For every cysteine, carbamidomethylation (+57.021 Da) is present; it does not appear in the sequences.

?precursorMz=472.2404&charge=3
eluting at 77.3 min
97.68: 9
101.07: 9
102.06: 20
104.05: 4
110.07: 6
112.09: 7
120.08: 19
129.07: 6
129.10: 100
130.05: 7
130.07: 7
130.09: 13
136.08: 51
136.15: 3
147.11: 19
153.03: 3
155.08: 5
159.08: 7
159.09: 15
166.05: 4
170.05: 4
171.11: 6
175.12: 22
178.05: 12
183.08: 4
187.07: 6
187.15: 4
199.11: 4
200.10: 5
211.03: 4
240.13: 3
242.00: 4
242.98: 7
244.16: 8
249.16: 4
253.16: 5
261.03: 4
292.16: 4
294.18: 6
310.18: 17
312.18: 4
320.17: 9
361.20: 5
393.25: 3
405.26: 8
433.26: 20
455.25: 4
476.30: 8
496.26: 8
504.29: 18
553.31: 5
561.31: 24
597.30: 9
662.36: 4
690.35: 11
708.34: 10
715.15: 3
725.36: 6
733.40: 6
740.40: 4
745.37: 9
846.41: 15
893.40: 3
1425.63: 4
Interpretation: RYLAGEQTWYK
Estimated probability: 0.99
PTMs: none; Elemental formula: C66H95N17O18; Theoretical neutral mass: 1413.7041 Da; Intensity explained: 61%; Bond coverage: 9 of 10; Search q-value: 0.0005
Peaks accounted for: {"Q immonium": 101.07, "E immonium": 102.06, "R-NH3 immonium": 112.09, "y(1)-H2O": 129.10, "y(1)-NH3": 130.09, "Y immonium": 136.08, "y(1)": 147.11, "W immonium": 159.09, "y(2)-H2O": 292.16, "y(2)": 310.18, "b(2)": 320.17, "a(3)": 405.26, "b(3)": 433.26, "a(4)": 476.30, "y(3)": 496.26, "b(4)": 504.29, "b(5)": 561.31, "y(4)": 597.30, "a(6)": 662.36, "b(6)": 690.35, "y(5)-NH3": 708.34, "y(5)": 725.36, "y(7)-H2O": 893.40}

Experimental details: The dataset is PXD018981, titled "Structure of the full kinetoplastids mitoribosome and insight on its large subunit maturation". Species in the dataset: Leishmania tarentolae and Trypanosoma cruzi cruzi. The protein sample was treated with trypsin for digestion. Data were collected with HCD fragmentation on Q Exactive.